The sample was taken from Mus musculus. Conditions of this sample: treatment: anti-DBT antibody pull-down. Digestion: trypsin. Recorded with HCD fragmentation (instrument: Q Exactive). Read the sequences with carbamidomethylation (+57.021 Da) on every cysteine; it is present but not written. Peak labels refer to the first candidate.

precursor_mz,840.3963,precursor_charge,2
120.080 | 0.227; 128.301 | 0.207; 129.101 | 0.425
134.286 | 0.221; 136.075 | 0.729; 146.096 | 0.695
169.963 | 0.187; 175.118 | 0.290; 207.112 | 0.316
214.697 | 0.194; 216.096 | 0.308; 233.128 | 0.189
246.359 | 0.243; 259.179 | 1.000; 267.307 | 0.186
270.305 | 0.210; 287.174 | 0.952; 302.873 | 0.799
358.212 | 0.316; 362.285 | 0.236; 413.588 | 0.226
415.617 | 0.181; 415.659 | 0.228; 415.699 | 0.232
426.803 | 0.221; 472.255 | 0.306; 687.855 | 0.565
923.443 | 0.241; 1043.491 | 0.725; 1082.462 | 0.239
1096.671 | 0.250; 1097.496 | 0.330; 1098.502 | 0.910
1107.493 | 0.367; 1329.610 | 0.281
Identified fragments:
m/z 175.118: y1 +R
m/z 1107.493: y10
m/z 287.174: b2 +[+26.0157]-IF
m/z 358.212: b3 +A
m/z 472.255: b4 +N
m/z 1043.491: y10-CH4SO
m/z 259.179: a2
m/z 120.080: imm F
Leading candidate: [+26.0157]-IFANTPDSGCVLGM[+15.9949]R
Match probability: 40%